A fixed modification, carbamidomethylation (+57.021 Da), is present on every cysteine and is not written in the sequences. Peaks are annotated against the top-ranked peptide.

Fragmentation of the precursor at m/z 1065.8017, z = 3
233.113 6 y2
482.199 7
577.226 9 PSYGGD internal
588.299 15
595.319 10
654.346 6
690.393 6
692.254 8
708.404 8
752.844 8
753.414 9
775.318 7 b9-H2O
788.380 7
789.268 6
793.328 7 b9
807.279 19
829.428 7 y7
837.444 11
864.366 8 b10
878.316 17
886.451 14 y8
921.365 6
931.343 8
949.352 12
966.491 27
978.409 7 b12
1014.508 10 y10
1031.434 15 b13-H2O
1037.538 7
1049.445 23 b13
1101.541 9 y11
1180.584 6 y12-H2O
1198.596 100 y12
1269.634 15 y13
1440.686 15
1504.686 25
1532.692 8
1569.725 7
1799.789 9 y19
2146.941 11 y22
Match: MYQGGAGGAAGGAPSYGGDDDAAPSGAGPKIEEVD
Certainty: probable, 90%
Elemental formula: C133H199N37O53S | Calculated monoisotopic mass: 3194.3735 Da | Mass error: +3.1 ppm | Precursor neutral mass: 3194.383 Da

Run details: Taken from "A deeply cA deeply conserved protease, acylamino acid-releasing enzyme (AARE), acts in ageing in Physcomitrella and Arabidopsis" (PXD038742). Digestion: trypsin. Instrument: Q Exactive.